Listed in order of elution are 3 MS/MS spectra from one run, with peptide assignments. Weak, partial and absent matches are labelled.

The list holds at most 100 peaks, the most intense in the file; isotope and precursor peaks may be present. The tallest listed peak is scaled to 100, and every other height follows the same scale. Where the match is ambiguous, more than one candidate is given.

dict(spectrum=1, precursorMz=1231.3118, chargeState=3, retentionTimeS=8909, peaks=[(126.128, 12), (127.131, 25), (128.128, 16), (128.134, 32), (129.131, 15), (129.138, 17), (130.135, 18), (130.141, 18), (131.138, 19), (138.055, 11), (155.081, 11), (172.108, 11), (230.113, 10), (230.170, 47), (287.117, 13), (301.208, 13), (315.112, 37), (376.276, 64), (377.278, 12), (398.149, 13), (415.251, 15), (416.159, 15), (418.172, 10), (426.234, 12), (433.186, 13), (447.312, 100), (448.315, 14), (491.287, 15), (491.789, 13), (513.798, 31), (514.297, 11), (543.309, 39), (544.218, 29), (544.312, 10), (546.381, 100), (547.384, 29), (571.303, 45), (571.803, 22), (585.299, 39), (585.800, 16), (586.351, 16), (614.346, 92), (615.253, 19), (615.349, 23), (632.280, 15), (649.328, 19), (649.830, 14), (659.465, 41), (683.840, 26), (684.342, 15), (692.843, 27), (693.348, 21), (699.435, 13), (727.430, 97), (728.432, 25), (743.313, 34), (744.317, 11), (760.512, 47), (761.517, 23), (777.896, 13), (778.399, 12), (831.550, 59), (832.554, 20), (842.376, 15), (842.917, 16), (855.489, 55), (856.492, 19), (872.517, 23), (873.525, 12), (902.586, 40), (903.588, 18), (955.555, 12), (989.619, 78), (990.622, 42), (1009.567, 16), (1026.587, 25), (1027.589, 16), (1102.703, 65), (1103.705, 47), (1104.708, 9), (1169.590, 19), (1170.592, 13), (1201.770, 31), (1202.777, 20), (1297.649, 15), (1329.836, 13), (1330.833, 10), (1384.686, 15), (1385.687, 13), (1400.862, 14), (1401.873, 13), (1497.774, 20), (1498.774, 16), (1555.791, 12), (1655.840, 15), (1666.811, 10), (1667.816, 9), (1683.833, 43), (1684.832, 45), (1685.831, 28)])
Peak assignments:
376.276 y1
447.312 y2
546.381 y3
659.465 y4
760.512 y5
831.550 y6
902.586 y7
989.619 y8
1102.703 y9
1201.770 y10
1329.836 y11
1400.862 y12
301.208 b1
415.251 b2
543.309 b3
614.346 b4
727.430 b5
855.489 b6
1009.567 b8-CH4SO
1169.590 b9-CH4SO
1297.649 b10-CH4SO
1384.686 b11-CH4SO
1497.774 b12-CH4SO
1683.833 b14-CH4SO
586.351 a4
699.435 a5
155.081 internal PG
230.113 internal TQ
315.112 internal PGC[Carbamidomethyl]
416.159 internal PGC[Carbamidomethyl]T
544.218 internal PGC[Carbamidomethyl]TQ
615.253 internal PGC[Carbamidomethyl]TQA
230.170 whole tag
126.128 reporter
127.131 reporter
128.128 reporter
128.134 reporter
129.131 reporter
129.138 reporter
130.135 reporter
130.141 reporter
131.138 reporter
377.278 y1 iso1
448.315 y2 iso1
544.312 b3 iso1
547.384 y3 iso1
615.349 b4 iso1
728.432 b5 iso1
761.517 y5 iso1
832.554 y6 iso1
856.492 b6 iso1
903.588 y7 iso1
990.622 y8 iso1
1103.705 y9 iso1
1104.708 y9 iso2
1170.592 b9-CH4SO iso1
1202.777 y10 iso1
1330.833 y11 iso1
1385.687 b11-CH4SO iso1
1401.873 y12 iso1
1498.774 b12-CH4SO iso1
1684.832 b14-CH4SO iso1
1685.831 b14-CH4SO iso2
Best match: [TMT6plex]-ANQAIQM[Oxidation]AC[Carbamidomethyl]QSLGEPGC[Carbamidomethyl]TQAQVLSAATIVAK[TMT6plex] with an M+1 precursor (55%); else [TMT6plex]-ANQAIQMAC[Carbamidomethyl]QSLGEP[Oxidation]GC[Carbamidomethyl]TQAQVLSAATIVAK[TMT6plex] with an M+1 precursor (45%)

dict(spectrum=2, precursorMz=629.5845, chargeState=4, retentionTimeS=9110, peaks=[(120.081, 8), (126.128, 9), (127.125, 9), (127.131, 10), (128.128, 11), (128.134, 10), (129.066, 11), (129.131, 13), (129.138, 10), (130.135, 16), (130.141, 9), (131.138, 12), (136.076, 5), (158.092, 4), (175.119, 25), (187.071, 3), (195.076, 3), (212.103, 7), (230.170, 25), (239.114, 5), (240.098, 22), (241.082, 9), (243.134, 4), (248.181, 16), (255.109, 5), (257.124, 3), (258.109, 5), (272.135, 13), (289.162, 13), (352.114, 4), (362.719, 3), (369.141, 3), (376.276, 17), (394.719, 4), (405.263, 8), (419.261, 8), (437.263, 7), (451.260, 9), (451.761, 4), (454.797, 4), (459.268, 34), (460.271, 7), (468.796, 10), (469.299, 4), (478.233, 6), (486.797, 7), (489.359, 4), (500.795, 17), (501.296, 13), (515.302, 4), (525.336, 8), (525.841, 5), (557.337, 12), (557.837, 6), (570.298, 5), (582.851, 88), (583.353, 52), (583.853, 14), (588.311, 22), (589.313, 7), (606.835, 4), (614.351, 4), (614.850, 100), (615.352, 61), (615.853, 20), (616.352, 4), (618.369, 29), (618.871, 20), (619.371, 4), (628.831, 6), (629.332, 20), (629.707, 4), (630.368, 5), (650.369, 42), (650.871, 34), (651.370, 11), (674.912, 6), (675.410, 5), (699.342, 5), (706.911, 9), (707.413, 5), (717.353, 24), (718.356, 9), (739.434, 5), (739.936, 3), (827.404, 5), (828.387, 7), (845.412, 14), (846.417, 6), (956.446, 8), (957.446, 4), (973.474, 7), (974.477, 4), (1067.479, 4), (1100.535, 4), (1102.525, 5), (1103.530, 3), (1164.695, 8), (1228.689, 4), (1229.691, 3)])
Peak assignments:
175.119 y1
289.162 y2
459.268 y4
588.311 y5
717.353 y6
845.412 y7
973.474 y8
394.719 b5²⁺
451.260 b6²⁺
500.795 b7²⁺
557.337 b8²⁺
1228.689 b9
614.850 b9²⁺
650.369 b10²⁺
706.911 b11²⁺
158.092 y1-NH3
272.135 y2-NH3
570.298 y5-H2O
699.342 y6-H2O
827.404 y7-H2O
828.387 y7-NH3
956.446 y8-NH3
478.233 y8-H2O²⁺
1164.695 b9-CH4SO
629.332 p⁴⁺
187.071 internal DA
240.098 internal EQ-H2O
243.134 internal LE
257.124 internal QQ
258.109 internal EQ
230.170 whole tag
126.128 reporter
127.125 reporter
127.131 reporter
128.128 reporter
128.134 reporter
129.131 reporter
129.138 reporter
130.135 reporter
130.141 reporter
131.138 reporter
451.761 b6²⁺ iso1
460.271 y4 iso1
501.296 b7²⁺ iso1
557.837 b8²⁺ iso1
589.313 y5 iso1
615.352 b9²⁺ iso1
615.853 b9²⁺ iso2
616.352 b9²⁺ iso3
650.871 b10²⁺ iso1
651.370 b10²⁺ iso2
707.413 b11²⁺ iso1
718.356 y6 iso1
846.417 y7 iso1
957.446 y8-NH3 iso1
974.477 y8 iso1
1229.691 b9 iso1
Best match: [TMT6plex]-RTPM[Oxidation]GIVLDALEQQEEGINR with an M+1 precursor (85%); else [TMT6plex]-RTP[Oxidation]MGIVLDALEQQEEGINR with an M+1 precursor (10%)

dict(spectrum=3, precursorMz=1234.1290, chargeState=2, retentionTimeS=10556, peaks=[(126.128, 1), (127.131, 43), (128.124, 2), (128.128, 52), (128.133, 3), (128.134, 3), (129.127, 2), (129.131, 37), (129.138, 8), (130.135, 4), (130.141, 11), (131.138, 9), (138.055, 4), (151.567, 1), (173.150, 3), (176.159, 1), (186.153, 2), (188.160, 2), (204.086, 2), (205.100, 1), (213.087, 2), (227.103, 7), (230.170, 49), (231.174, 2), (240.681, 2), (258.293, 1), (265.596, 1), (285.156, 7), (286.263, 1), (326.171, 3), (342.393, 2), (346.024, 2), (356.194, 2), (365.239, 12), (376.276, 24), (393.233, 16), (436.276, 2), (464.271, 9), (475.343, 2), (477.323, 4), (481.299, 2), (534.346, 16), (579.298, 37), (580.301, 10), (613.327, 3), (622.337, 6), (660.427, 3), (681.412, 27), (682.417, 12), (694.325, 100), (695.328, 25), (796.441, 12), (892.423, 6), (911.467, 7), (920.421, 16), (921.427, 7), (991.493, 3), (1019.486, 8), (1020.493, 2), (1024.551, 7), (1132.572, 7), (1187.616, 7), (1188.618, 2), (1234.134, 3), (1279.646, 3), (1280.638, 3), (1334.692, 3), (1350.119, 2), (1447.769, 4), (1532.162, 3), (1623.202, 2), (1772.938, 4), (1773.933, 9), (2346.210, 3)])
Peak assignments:
376.276 y1
477.323 y2
534.346 y3
681.412 y4
796.441 y5
911.467 y6
1024.551 y7
1187.616 y8
1334.692 y9
1447.769 y10
1772.938 y13
393.233 b1
464.271 b2
579.298 b3
694.325 b4
920.421 b6
1019.486 b7
1132.572 b8
1279.646 b9
365.239 a1
436.276 a2
892.423 a6
991.493 a7
213.087 internal DP
227.103 internal PE
326.171 internal PEV
230.170 whole tag
126.128 reporter
127.131 reporter
128.124 reporter
128.128 reporter
128.133 reporter
128.134 reporter
129.127 reporter
129.131 reporter
129.138 reporter
130.135 reporter
130.141 reporter
131.138 reporter
231.174 whole tag iso1
580.301 b3 iso1
682.417 y4 iso1
695.328 b4 iso1
921.427 b6 iso1
1020.493 b7 iso1
1188.618 y8 iso1
1773.933 y13 iso1
Best match: [TMT6plex]-YADDPEVLFYLDDFGTK[TMT6plex] with an M+1 precursor (99%)

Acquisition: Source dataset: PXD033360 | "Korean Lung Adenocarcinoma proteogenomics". Biological source: Homo sapiens. Sample conditions: material: lung tissue; clinical group: never-smoker lung adenocarcinoma without EGFR or ALK alteration; extract: tryptic peptides, high-pH reversed-phase fraction, global proteome; fraction: 6. Proteolytic enzyme: trypsin. Instrument used: Q Exactive. Fragmentation used: HCD.